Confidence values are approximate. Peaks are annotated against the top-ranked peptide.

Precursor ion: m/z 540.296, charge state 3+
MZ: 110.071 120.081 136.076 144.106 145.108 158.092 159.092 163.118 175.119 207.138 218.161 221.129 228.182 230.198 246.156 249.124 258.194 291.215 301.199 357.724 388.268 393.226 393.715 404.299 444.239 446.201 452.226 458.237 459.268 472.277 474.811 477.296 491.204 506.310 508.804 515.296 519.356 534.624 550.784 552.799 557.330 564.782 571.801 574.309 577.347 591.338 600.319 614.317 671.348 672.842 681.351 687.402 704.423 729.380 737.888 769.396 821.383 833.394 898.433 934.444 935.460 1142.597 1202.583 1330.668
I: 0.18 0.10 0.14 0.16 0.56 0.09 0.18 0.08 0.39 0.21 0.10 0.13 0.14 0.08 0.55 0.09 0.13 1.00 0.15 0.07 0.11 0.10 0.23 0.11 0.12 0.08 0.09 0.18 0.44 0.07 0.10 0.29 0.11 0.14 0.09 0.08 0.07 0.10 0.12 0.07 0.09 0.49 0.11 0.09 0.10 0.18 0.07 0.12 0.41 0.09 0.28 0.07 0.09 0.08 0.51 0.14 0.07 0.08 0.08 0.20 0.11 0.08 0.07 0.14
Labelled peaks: 291.215 -> y1+ | 477.296 -> y2+ | 591.338 -> y3+ | 704.423 -> y4+ | 552.799 -> y7++ | 681.351 -> y9++ | 258.194 -> b1+ | 515.296 -> b3+ | 393.715 -> b5++ | 458.237 -> b6++ | 1142.597 -> b8+ | 571.801 -> b8++ | 574.309 -> y3-NH3+ | 687.402 -> y4-NH3+ | 672.842 -> y9-NH3++ | 769.396 -> b5-NH3+ | 898.433 -> b6-NH3+ | 230.198 -> a1+ | 534.624 -> precursor-NH3+++ | 159.092 -> Imm-W | 145.108 -> tag ion
Sequences that fit:
1. [+144.1021]-IQERDELNWK[+144.1021]	0.99
Modified residues: an iTRAQ 4-plex tag on the N-terminus and an iTRAQ 4-plex tag on K10 | Molecular formula: C66[13C]6H115N19[15N]2O21 | Share of listed intensity explained: 37% | From protein: Alpha-2-macroglobulin receptor-associated protein (Lrpap1, P55302) | Organism: Mus musculus

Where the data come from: Sampled organism(s): Mus musculus. Cmtm4 knockout mice made by CRISPR-Cas9 show male infertility. Sperm proteins from pooled knockout and wild-type mice were compared by iTRAQ-labelled quantitative proteomics. The proteins were cleaved with trypsin. Source instrument: Q Exactive.